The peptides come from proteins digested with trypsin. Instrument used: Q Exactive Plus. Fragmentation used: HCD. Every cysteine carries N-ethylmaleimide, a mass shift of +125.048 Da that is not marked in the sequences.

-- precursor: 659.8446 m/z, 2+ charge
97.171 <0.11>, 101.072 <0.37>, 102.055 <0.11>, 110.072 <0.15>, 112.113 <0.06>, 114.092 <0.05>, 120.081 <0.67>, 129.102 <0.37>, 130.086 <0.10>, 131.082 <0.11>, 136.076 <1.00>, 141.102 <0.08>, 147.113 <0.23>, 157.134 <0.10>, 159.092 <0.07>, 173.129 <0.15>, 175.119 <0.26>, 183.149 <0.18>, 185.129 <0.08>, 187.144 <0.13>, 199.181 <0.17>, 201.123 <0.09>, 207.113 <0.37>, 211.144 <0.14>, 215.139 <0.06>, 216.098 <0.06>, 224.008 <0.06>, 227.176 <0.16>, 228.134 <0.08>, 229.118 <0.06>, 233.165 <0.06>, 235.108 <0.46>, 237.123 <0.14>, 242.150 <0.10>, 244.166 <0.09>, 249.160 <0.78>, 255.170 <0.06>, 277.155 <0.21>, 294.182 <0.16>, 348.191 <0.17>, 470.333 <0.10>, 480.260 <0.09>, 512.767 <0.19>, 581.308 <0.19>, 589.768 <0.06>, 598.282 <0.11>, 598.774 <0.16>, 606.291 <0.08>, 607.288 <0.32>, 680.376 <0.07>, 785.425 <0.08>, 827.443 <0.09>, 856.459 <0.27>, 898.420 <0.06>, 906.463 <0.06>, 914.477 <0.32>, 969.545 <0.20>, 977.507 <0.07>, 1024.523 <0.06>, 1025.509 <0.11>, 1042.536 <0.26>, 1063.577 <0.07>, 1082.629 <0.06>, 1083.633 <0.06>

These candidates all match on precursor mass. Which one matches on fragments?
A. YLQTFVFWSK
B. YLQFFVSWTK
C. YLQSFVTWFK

Candidate C, YLQSFVTWFK. Matched b and y ions by option: 4 for A, 4 for B and 10 for C.

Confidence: 99%
Annotation:
- Q immonium, 101.072
- F immonium, 120.081
- y1-H2O, 129.102
- y1-NH3, 130.086
- Y immonium, 136.076
- y1, 147.113
- W immonium, 159.092
- VT-CO internal, 173.129
- VT internal, 201.123
- QS internal, 216.098
- LQ internal, 242.150
- a2, 249.160
- b2, 277.155
- y2, 294.182
- y3, 480.260
- y8-H2O²⁺, 512.767
- y4, 581.308
- y5, 680.376
- y6, 827.443
- y7, 914.477
- y8-H2O, 1024.523
- b8, 1025.509
- y8, 1042.536
Apparently also in the isolation window: SFIIACSPLLK, charge 2, m/z 658.87; its peaks: b2 235.108, b3 348.191, y4 470.333, y6 785.425, y7 856.459, y8 969.545, y9 1082.629